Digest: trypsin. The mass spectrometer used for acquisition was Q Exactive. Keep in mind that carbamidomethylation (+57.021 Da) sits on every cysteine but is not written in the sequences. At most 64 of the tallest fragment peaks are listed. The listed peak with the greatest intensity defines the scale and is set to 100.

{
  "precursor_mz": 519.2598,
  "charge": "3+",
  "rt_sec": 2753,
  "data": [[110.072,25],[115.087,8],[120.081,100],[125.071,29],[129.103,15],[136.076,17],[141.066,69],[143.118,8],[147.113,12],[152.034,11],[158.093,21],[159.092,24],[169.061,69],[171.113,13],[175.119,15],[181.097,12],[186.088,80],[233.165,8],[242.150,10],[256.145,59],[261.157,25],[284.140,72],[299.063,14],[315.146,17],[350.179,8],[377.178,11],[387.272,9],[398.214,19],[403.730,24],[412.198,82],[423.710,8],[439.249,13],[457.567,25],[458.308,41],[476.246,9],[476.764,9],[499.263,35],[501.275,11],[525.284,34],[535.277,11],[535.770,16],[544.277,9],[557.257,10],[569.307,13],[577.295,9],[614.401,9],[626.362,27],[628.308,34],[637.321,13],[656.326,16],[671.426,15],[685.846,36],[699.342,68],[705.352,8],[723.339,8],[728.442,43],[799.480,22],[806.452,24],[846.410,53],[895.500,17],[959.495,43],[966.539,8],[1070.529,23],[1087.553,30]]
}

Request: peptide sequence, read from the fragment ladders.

From precursor m/z 519.2598 and charge 3+, the neutral mass comes to 1554.758 Da.

Starting from water plus a proton (19.018), the y series reads from the C-terminus:
y1 147.113: +128.095 = K
y2 261.157: +114.044 = N
y3 398.214: +137.057 = H
y4 499.263: +101.049 = T
y5 628.308: +129.045 = E
y6 699.342: +71.034 = A
y7 846.410: +147.068 = F
y8 959.495: +113.085 = L/I
y9 1087.553: +128.058 = Q
How far from the last y ion to MH+? 468.21 = an unassigned stretch

These steps get as far as (468.21 Da)QLFAETHNK, leaving the gaps open. L = Leu or Ile.

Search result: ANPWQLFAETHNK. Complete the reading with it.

ANPW weighs 468.212, for the gap of 468.21.
Its calculated mass is 1554.758 Da, and the precursor gives 1554.758.

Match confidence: 99%
Peaks accounted for: 110.07 Imm-H; 120.08 Imm-F; 129.10 y_1-H2O; 147.11 y_1; 158.09 a_2; 159.09 Imm-W; 169.06 b_2-NH3; 186.09 b_2; 242.15 int. QL; 256.15 int. PW-CO; 261.16 y_2; 284.14 int. PW; 315.15 int. WQ; 350.18 y_6²⁺; 398.21 y_3; 412.20 int. PWQ; 423.71 y_7²⁺; 457.57 y_11³⁺; 499.26 y_4; 525.28 int. PWQL; 535.28 y_9-H2O²⁺; 535.77 y_9-NH3²⁺; 544.28 y_9²⁺; 628.31 y_5; 637.32 y_10²⁺; 685.85 y_11²⁺; 699.34 y_6; 846.41 y_7; 959.50 y_8; 1070.53 y_9-NH3; 1087.55 y_9